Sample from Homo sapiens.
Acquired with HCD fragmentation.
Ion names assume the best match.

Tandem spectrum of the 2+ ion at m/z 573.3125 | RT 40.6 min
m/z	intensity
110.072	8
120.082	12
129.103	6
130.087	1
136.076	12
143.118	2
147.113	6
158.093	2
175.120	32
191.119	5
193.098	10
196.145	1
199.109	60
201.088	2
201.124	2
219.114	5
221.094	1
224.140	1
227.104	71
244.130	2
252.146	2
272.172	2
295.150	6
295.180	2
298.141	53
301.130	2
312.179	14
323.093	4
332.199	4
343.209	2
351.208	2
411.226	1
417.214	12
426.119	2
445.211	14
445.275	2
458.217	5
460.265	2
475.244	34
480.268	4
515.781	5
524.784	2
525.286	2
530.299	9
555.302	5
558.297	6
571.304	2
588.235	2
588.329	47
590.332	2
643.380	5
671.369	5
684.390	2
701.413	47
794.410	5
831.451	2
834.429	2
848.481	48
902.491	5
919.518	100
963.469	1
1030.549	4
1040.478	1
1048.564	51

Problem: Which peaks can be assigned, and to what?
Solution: 175.12 = y1 | 312.18 = y2 | 475.24 = y3 | 588.33 = y4 | 701.41 = y5 | 351.21 = y5++ | 848.48 = y6 | 919.52 = y7 | 460.27 = y7++ | 1048.56 = y8 | 524.78 = y8++ | 227.10 = b2 | 298.14 = b3 | 445.21 = b4 | 558.30 = b5 | 158.09 = y1-NH3 | 295.15 = y2-NH3 | 458.22 = y3-NH3 | 571.30 = y4-NH3 | 684.39 = y5-NH3 | 831.45 = y6-NH3 | 902.49 = y7-NH3 | 1030.55 = y8-H2O | 515.78 = y8-H2O++ | 199.11 = a2 | 417.21 = a4 | 530.30 = a5 | 191.12 = int AF-CO | 201.09 = int EA | 219.11 = int AF | 301.13 = int YH | 332.20 = int AFL | 110.07 = immonium H | 120.08 = immonium F | 136.08 = immonium Y | 525.29 = y8++ isotope

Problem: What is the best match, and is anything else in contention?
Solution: PEAFLLYHR
Confidence in the match: high
Alternative assignments: nothing close

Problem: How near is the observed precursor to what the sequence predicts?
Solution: theoretical_mz=573.3087; error=+6.6 ppm.

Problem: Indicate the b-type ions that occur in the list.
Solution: b2, b3, b4 and b5.

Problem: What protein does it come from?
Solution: Ribosomal RNA-processing protein 8 (RRP8, O43159), residues 274 to 282.